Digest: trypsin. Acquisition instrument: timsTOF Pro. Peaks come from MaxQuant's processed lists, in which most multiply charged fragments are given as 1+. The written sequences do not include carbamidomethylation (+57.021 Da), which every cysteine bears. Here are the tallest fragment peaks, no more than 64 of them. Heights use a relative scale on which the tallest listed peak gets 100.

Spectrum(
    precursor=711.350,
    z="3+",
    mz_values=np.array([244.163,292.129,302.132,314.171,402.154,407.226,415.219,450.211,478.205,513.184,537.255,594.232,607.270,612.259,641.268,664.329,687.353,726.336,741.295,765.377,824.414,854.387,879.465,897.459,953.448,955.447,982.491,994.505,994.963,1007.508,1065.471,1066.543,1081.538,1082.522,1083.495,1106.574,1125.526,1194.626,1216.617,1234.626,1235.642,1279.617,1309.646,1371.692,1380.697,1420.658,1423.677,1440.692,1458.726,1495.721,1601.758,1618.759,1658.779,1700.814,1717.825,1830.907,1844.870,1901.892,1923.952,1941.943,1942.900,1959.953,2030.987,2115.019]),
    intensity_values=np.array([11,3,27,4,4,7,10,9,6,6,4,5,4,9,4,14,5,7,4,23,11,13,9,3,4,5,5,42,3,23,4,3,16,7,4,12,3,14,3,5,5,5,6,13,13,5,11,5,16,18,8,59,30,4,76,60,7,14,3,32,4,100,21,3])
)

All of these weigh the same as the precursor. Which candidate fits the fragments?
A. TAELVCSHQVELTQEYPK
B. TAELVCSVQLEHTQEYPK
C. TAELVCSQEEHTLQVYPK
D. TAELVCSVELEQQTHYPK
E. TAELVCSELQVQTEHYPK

A, which is TAELVCSHQVELTQEYPK. Matched fragment ions of the b and y series: 17 for A, 13 for B, 11 for C, 11 for D and 11 for E.

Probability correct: 99%
Labelled peaks: 244.163 = y2; 407.226 = y3; 664.329 = y5; 765.377 = y6; 1007.508 = y8; 1106.574 = y9; 1234.626 = y10; 1371.692 = y11; 1458.726 = y12; 1618.759 = y13; 1717.825 = y14; 1830.907 = y15; 1959.953 = y16; 2030.987 = y17; 302.132 = b3; 415.219 = b4; 1125.526 = b10; 1216.617 = y10-H2O; 1700.814 = y14-NH3; 1941.943 = y16-H2O; 1942.900 = y16-NH3; 726.336 = b13-NH3++; 314.171 = int. AEL; 513.184 = int. CSHQ